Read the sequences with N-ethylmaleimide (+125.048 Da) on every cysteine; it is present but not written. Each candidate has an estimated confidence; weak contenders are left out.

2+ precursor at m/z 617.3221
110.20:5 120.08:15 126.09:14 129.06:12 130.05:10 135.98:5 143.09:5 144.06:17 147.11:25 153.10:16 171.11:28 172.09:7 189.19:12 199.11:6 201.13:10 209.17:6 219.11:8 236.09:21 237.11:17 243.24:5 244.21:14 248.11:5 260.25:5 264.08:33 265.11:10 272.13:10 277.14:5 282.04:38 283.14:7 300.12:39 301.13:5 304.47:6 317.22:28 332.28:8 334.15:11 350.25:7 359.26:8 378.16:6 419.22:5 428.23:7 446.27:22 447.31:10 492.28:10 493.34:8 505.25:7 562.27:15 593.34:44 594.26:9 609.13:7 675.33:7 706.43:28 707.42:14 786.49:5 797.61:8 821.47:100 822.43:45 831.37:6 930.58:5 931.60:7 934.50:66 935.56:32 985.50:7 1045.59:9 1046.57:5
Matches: {"(+42.01)-EQIDIFEGIK": 0.85}
Modifications: acetylation on the N-terminus; Formula: C56H88N12O19; Precursor mass error: +0.6 ppm; Intensity explained: 60%; Measured neutral mass: 1232.630 Da; Order not fixed by the main ion series: none
Peaks accounted for: 147.11 is y1 | 260.25 is y2 | 317.22 is y3 | 446.27 is y4 | 593.34 is y5 | 706.43 is y6 | 821.47 is y7 | 934.50 is y8 | 172.09 is b1 | 300.12 is b2 | 129.06 is y1-H2O | 243.24 is y2-NH3 | 428.23 is y4-H2O | 1045.59 is y9-NH3 | 282.04 is b2-H2O | 144.06 is a1 | 272.13 is a2 | 120.08 is immonium F | 594.26 is y5 M+1 | 707.42 is y6 M+1 | 822.43 is y7 M+1 | 935.56 is y8 M+1 | 1046.57 is y9-NH3 M+1

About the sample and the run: Species in the dataset: Homo sapiens and Mus musculus. Experimental condition: extract: in-gel tryptic digest. The digest was prepared with trypsin. Instrument and fragmentation method: Orbitrap Fusion Lumos, HCD. Expect fragment mass errors of up to 0.5 m/z.